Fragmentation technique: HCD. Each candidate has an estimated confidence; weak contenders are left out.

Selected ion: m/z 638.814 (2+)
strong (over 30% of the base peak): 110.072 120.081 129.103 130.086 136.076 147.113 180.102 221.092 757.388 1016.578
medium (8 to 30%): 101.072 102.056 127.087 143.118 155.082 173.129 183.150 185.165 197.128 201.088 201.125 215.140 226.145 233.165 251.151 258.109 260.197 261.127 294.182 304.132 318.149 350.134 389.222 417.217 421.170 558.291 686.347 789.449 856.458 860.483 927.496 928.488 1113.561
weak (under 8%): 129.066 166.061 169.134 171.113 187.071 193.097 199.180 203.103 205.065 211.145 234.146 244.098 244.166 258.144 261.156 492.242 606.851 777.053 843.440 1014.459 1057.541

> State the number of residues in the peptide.
The peptide has 11 residues.

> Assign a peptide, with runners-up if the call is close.
YGEAVAQYTFK - firm, 99%

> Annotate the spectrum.
147.113  y1
294.182  y2
558.291  y4
686.347  y5
757.388  y6
856.458  y7
927.496  y8
1113.561  y10
221.092  b2
350.134  b3
421.170  b4
129.103  y1-H2O
130.086  y1-NH3
193.097  a2
143.118  internal AV-CO
171.113  internal AV
187.071  internal GE
201.088  internal EA
258.109  internal GEA
101.072  imm. Q
102.056  imm. E
120.081  imm. F
136.076  imm. Y

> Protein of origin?
Vinexin (SORBS3, O60504), residues 456 to 466.

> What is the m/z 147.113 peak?
Identity of m/z 147.113: y1 - the last residue (K), charge 1+.